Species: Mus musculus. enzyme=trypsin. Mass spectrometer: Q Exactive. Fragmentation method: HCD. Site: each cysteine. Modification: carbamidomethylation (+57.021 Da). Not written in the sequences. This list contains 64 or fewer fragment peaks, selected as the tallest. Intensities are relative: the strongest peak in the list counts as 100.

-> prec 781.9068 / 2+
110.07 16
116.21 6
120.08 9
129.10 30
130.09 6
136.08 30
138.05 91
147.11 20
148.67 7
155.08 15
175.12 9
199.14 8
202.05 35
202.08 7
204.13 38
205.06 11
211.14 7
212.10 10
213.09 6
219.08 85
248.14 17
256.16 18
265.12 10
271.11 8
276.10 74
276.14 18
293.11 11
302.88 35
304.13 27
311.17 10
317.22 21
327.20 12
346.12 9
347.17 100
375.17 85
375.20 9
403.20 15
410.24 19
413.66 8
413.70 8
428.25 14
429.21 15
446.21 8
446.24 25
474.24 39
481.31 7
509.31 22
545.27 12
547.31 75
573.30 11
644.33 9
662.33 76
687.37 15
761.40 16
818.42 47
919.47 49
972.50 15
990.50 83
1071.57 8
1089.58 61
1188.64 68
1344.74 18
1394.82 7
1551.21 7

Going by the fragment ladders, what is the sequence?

Given a precursor m/z of 781.9068 and a charge of 2+, the neutral mass equals 1561.799 Da.

Reading the y ions from the C-terminus, with water plus a proton (19.018) as the start:
y1 147.11: +128.09 = K
y2 204.13: +57.02 = G
y3 317.22: +113.09 = L/I
y5 547.31: +230.09 = maybe E + T, or M + V; order not shown
y6 662.33: +115.02 = a mass that would fit D
y7 761.40: +99.07 = V
y8 818.42: +57.02 = G
y9 919.47: +101.05 = T
y10 990.50: +71.03 = A
y11 1089.58: +99.08 = V
y12 1188.64: +99.06 = V
y 1344.74: +156.10 = maybe R, or G + V; order not shown
Gap from the last y ion to MH+: 218.07 = maybe A + M(+15.99), or M + S; order not shown

For the b series, read from the N-terminus and start from a proton (1.007):
b2 219.08: +218.07 = maybe A + M(+15.99), or M + S; order not shown
b3 276.10: +57.02 = G
b4 375.17: +99.07 = V
b5 474.24: +99.07 = V
b6 573.30: +99.06 = V

Combined: <218.07>GVVVATGV<115.02><230.09>LGK. These steps give only the mass of each gap. L stands for leucine or isoleucine, which have the same mass.

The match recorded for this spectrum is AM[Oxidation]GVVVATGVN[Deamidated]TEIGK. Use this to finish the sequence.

218.07: AM[Oxidation], 218.073 by calculation
115.02: N[Deamidated], 115.027 by calculation
230.09: TE, 230.090 by calculation
Whole peptide: calculated 1561.802 Da, measured 1561.799.

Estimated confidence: confident, 99%
Fragment matches: 147.11: y1, 204.13: y2, 317.22: y3, 547.31: y5, 662.33: y6, 761.40: y7, 818.42: y8, 919.47: y9, 990.50: y10, 1089.58: y11, 1188.64: y12, 1344.74: y14, 219.08: b2, 276.10: b3, 375.17: b4, 474.24: b5, 573.30: b6, 129.10: y1-18, 130.09: y1-17, 428.25: y4-18, 644.33: y6-18, 972.50: y10-18, 1071.57: y11-18, 155.08: b2-64, 212.10: b3-64, 311.17: b4-64, 410.24: b5-64, 509.31: b6-64, 347.17: a4, 446.24: a5, 199.14: internal VV, 205.06: internal M[Oxidation]G, 256.16: internal GVV, 304.13: internal M[Oxidation]GV, 346.12: internal N[Deamidated]TE, 403.20: internal M[Oxidation]GVV